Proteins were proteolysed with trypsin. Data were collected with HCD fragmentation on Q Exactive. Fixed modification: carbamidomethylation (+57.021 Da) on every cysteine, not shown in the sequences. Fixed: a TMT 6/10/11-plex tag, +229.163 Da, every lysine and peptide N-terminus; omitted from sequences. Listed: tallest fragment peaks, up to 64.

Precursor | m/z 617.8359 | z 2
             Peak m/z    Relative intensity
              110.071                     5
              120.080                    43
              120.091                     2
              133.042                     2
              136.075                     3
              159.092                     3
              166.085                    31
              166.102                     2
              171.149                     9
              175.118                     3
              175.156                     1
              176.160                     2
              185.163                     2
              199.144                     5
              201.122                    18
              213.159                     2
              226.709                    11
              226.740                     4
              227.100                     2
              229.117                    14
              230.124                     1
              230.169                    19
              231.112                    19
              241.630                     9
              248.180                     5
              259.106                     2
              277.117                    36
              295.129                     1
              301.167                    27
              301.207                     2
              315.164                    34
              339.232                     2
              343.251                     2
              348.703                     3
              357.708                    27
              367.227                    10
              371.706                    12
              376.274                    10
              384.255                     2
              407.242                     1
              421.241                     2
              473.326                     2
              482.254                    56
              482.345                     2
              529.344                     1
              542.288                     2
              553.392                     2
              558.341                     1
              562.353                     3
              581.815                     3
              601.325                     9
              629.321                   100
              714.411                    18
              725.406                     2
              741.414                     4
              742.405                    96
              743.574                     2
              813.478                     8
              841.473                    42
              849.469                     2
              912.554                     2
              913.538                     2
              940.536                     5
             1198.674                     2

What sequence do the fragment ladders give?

The precursor has m/z 617.8359 and charge 2+, which gives a neutral mass of 1233.657 Da.

The b-ion series, read from the N-terminus, with a start of 1.007 (one proton):
b1 367.227: +366.220 = H with the terminal +229.16
b2 482.254: +115.027 = D
b3 629.321: +147.067 = F
b4 742.405: +113.084 = L/I
b5 841.473: +99.068 = V
b6 940.536: +99.063 = V
Between the last b ion and the whole peptide (MH+ - H2O): 276.12 = perhaps E + F (order unknown)

From these steps alone: HDFLVV{276.12}. Leu and Ile weigh the same, so both are written L.

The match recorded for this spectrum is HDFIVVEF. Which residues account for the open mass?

276.12: EF, 276.111 by calculation
Its calculated mass is 1233.660 Da, and the precursor gives 1233.657.

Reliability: very strong, 99%
Annotated peaks:
629.321,b3
742.405,b4
482.254,b2
120.080,F immonium
841.473,b5
277.117,y2-H2O
166.085,y1
230.169,intact tag
201.122,VE-CO internal
714.411,a4
229.117,VE internal
371.706,b4^2
367.227,b1
601.325,a3
171.149,VV-CO internal
813.478,a5
940.536,b6
110.071,H immonium
199.144,VV internal
912.554,a6
213.159,IV internal
185.163,IV-CO internal
339.232,a1
421.241,b5^2
295.129,y2
230.124,VE internal+i